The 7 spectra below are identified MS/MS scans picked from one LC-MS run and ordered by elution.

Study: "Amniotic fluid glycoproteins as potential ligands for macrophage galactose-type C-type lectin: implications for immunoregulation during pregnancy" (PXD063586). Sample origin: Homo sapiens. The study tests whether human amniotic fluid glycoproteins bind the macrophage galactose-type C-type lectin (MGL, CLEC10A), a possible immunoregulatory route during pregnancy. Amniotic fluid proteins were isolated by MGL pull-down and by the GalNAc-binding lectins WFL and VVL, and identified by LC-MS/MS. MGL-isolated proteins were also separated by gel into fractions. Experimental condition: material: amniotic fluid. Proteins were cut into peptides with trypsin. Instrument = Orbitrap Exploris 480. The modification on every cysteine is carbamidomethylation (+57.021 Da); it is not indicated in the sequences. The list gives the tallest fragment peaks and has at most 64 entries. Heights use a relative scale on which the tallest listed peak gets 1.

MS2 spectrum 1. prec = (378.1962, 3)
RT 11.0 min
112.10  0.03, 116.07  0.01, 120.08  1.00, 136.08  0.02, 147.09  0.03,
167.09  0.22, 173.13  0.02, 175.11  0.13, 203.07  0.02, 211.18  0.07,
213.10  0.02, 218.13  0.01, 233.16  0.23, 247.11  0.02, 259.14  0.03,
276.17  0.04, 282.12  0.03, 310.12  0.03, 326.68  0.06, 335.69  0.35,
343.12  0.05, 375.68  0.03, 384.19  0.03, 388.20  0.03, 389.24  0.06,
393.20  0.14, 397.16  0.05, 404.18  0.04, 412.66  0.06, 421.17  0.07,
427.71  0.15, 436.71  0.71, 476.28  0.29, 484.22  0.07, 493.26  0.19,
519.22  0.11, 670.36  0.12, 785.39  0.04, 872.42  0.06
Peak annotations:
y5++ 259.14
y8 785.39
y8++ 393.20
y9++ 436.71
b9 872.42
y9-H2O++ 427.71
a2 233.16
imm(F) 120.08
Proposed sequence: LFSGPNAANNK, very likely, 90%
Monoisotopic mass: 1131.5673 Da | Precursor error: -0.4 ppm | Explained intensity: 50% | Taxon: Homo sapiens

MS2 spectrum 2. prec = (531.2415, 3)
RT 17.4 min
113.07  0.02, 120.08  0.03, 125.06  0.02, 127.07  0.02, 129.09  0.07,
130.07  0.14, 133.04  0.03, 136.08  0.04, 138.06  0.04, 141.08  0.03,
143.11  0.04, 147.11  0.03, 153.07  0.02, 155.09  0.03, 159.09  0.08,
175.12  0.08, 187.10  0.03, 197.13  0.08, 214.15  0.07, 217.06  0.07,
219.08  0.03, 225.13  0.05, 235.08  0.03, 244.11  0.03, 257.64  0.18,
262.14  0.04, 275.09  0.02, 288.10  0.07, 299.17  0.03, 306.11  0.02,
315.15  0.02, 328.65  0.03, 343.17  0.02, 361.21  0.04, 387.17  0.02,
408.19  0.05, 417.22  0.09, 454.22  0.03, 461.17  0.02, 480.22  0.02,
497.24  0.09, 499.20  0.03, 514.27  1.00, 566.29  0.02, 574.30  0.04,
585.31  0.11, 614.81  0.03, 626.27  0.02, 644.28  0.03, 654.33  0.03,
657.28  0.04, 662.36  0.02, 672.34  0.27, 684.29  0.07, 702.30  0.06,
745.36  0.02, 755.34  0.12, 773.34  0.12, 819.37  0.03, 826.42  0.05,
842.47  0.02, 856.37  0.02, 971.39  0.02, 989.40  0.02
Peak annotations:
y1 175.12
y4 417.22
y5 514.27
y5++ 257.64
y6 585.31
y7 672.34
y8 819.37
b3 299.17
b6 702.30
b7 773.34
y3-NH3 343.17
y5-NH3 497.24
y7-H2O 654.33
y9-CH4SO 826.42
b2-NH3 225.13
b5-NH3 499.20
b6-H2O 684.29
b8-CH4SO 856.37
b9-H2O 989.40
a2 214.15
int(M(ox)S-H2O) 217.06
int(AM(ox)) 219.08
int(M(ox)S) 235.08
int(AM(ox)S) 306.11
imm(C(cam)) 133.04
imm(W) 159.09
Proposed sequence: QLGCGWAM(ox)SAPGNAR, near certain, 99%
Monoisotopic mass: 1590.7031 Da | Precursor error: -0.3 ppm | Explained intensity: 66% | Taxon: Homo sapiens

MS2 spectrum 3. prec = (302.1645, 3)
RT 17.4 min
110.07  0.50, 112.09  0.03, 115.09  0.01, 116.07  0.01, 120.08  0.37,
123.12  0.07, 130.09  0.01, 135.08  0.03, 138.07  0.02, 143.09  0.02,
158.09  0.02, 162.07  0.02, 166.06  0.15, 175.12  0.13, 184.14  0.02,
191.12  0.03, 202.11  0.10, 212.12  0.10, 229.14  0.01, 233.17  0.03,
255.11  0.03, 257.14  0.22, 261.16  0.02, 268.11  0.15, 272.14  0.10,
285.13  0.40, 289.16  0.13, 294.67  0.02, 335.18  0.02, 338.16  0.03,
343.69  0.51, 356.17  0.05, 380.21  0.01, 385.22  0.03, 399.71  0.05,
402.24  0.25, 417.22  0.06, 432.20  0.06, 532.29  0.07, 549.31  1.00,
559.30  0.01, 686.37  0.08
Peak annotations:
y1 175.12
y2 289.16
y3 402.24
y4 549.31
y5 686.37
y5++ 343.69
y6++ 417.22
b3 356.17
y1-NH3 158.09
y2-NH3 272.14
y3-NH3 385.22
y4-NH3 532.29
y5-NH3++ 335.18
b3-H2O 338.16
a2 191.12
int(FH-CO) 257.14
int(FH) 285.13
int(FHF) 432.20
imm(H) 110.07
imm(F) 120.08
Proposed sequence: AFHFLNR, near certain, 99%
Monoisotopic mass: 903.4715 Da | Precursor error: +0.2 ppm | Explained intensity: 81% | Taxon: Homo sapiens

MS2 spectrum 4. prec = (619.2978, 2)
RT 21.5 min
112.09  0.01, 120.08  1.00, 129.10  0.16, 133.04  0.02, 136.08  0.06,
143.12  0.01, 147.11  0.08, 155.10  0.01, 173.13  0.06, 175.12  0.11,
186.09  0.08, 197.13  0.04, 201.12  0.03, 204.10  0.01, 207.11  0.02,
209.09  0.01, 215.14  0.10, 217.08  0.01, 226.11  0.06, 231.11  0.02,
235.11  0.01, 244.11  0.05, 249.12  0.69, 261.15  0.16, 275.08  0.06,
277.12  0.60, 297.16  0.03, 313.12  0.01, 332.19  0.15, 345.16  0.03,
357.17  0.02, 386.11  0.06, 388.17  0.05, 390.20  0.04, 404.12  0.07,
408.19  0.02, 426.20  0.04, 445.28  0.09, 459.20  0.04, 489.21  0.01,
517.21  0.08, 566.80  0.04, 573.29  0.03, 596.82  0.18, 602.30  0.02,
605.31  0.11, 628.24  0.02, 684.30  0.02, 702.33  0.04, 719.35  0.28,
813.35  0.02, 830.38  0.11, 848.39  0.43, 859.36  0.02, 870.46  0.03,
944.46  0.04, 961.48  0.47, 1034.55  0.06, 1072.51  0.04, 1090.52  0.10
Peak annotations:
y2 261.15
y3 332.19
y4 445.28
y5 605.31
y6 719.35
y7 848.39
y8 961.48
y9 1090.52
b2 277.12
b3 390.20
y6-NH3 702.33
y7-H2O 830.38
y8-NH3 944.46
y9-H2O 1072.51
a2 249.12
int(NC) 275.08
int(CLA) 345.16
int(ENC-H2O) 386.11
int(NCL) 388.17
int(ENC) 404.12
int(NCLA) 459.20
imm(F) 120.08
imm(C(cam)) 133.04
Proposed sequence: FEIENCLANK, near certain, 99%
Monoisotopic mass: 1236.5809 Da | Precursor error: +0.1 ppm | Explained intensity: 74% | Taxon: Homo sapiens

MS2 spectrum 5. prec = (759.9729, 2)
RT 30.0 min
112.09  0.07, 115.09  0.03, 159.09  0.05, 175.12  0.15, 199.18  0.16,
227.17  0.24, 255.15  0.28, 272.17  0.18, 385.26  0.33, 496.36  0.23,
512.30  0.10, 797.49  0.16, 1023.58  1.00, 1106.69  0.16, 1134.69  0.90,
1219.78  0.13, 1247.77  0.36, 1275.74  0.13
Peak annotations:
y1 175.12
y2 272.17
y3 385.26
y7 797.49
y9 1023.58
y9++ 512.30
b4 496.36
b10 1134.69
b11 1247.77
y2-NH3 255.15
y11-NH3 1275.74
a10 1106.69
a11 1219.78
Proposed sequence: LLLRPEVLAEIPR, very likely, 90%
Monoisotopic mass: 1517.9293 Da | Precursor error: +1.2 ppm | Explained intensity: 88% | Taxon: Homo sapiens

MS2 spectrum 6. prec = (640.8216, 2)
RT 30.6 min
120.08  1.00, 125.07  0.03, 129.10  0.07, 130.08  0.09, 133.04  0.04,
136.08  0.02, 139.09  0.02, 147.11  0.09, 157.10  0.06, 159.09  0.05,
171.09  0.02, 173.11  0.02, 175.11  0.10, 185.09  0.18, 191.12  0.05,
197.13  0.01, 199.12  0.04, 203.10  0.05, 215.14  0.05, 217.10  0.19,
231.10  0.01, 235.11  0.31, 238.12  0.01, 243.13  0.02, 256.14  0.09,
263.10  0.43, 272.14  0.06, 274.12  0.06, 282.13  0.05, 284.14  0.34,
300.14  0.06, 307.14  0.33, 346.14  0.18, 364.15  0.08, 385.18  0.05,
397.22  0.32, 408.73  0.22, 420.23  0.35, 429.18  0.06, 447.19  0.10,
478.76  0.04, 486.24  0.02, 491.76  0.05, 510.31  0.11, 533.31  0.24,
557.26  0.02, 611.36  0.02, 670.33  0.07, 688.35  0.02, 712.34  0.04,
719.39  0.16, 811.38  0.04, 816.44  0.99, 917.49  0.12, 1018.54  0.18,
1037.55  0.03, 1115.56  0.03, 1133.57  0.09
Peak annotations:
y1 147.11
y2 307.14
y3 420.23
y4 533.31
y5 719.39
y6 816.44
y6++ 408.73
y7 917.49
y8 1018.54
y9 1133.57
b2 263.10
b3 364.15
y1-NH3 130.08
y9-H2O 1115.56
b3-H2O 346.14
b4-H2O 447.19
a2 235.11
int(TT-CO) 175.11
int(TT) 203.10
int(LC) 274.12
int(PW) 284.14
int(PWI) 397.22
int(TTPW) 486.24
int(PWIL) 510.31
imm(F) 120.08
imm(C(cam)) 133.04
Proposed sequence: FDTTPWILCK, near certain, 99%
Monoisotopic mass: 1279.6271 Da | Precursor error: +1.2 ppm | Explained intensity: 80% | Taxon: Homo sapiens

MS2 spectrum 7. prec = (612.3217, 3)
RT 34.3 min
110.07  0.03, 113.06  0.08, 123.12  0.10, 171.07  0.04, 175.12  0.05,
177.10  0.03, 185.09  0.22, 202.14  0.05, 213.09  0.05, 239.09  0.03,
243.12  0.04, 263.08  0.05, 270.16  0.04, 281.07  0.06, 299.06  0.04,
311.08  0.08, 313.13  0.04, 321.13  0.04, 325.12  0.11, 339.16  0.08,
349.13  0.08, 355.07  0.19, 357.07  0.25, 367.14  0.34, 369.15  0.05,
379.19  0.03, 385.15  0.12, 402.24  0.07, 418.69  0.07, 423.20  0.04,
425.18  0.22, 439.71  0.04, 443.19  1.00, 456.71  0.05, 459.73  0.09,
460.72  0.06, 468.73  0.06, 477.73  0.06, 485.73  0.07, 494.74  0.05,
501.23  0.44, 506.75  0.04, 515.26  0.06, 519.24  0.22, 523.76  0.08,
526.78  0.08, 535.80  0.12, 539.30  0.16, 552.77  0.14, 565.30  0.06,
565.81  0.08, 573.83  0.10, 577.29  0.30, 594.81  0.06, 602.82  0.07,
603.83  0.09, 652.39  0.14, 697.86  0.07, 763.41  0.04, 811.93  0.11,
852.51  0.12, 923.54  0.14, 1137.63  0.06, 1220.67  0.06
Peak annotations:
y1 175.12
y3 402.24
y4 539.30
y4++ 270.16
y5 652.39
y7 852.51
y8 923.54
y10 1137.63
y13++ 763.41
y14++ 811.93
b2 213.09
y11-CH4SO 1220.67
y12-H2O++ 697.86
a2 185.09
imm(H) 110.07
Proposed sequence: DPPLQM(ox)DVASILHLNR, near certain, 99%
Monoisotopic mass: 1833.9407 Da | Precursor error: +1.4 ppm | Explained intensity: 19% | Taxon: Homo sapiens